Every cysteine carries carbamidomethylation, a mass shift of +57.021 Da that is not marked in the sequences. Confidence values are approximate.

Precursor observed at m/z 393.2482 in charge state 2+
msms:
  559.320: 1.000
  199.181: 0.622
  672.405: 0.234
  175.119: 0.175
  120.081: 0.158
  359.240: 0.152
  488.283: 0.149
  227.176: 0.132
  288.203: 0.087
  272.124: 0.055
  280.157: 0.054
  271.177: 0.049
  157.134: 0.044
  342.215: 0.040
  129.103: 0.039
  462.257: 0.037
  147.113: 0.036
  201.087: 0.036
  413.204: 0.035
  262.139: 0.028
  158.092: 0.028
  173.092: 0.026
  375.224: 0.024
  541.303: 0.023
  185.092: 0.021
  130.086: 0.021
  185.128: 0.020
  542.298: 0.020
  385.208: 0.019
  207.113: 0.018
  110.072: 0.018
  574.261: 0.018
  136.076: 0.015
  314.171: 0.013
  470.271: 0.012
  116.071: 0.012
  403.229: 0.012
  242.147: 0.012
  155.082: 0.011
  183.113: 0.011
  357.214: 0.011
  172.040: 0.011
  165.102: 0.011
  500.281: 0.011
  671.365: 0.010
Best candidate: LLAEALR
Posterior probability: 99%
Other possibilities: -
Molecular formula: C35H64N10O10
Calculated mass: 784.4807 Da
Explained intensity: 82%
Bond coverage: 6 of 6
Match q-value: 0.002
Neutral mass: 784.482 Da
Matched peaks: 559.320 = y5; 199.181 = a2; 672.405 = y6; 175.119 = y1; 359.240 = y3; 488.283 = y4; 227.176 = b2; 288.203 = y2; 272.124 = int(AEA); 271.177 = y2-NH3; 157.134 = int(LA-CO); 342.215 = y3-NH3; 201.087 = int(AE); 158.092 = y1-NH3; 173.092 = int(AE-CO); 185.128 = int(LA); 542.298 = y5-NH3; 385.208 = int(LAEA); 314.171 = int(LAE); 470.271 = y4-H2O

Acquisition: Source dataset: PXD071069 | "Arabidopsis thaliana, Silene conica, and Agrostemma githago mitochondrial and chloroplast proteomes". Experimental condition: organism: Arabidopsis thaliana; strain: Col-0; material: purified chloroplasts from rosette leaves; time: about 9 weeks after sowing; medium: potting mix, short day (10 h light); extract: PreOmics iST lysis, S-trap tryptic digest. Enzyme used for proteolysis: trypsin. The measurements used Q Exactive HF as the mass spectrometer and HCD for fragmentation.